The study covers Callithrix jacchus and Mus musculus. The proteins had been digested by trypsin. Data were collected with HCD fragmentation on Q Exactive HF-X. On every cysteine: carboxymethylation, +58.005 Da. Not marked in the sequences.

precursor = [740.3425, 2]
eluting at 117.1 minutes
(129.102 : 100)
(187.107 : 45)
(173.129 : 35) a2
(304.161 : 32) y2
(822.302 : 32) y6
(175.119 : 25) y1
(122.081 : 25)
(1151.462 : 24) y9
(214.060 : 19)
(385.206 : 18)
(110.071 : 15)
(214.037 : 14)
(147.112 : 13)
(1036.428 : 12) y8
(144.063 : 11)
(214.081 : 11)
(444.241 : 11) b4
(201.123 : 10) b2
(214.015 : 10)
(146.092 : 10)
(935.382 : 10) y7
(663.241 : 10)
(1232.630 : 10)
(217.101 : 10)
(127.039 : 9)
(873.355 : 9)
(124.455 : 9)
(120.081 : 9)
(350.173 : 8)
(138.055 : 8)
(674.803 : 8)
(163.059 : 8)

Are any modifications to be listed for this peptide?
No, there is none to report.

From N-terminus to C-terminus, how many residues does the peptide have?
Residue count: 12.

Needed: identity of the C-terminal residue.
Arginine, written R.

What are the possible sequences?
SIKDTICNQDER, probability 0.99

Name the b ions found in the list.
b2 and b4.

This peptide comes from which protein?
Coronin (CORO1C, F6VNZ9, Callithrix jacchus), residues 503 to 514.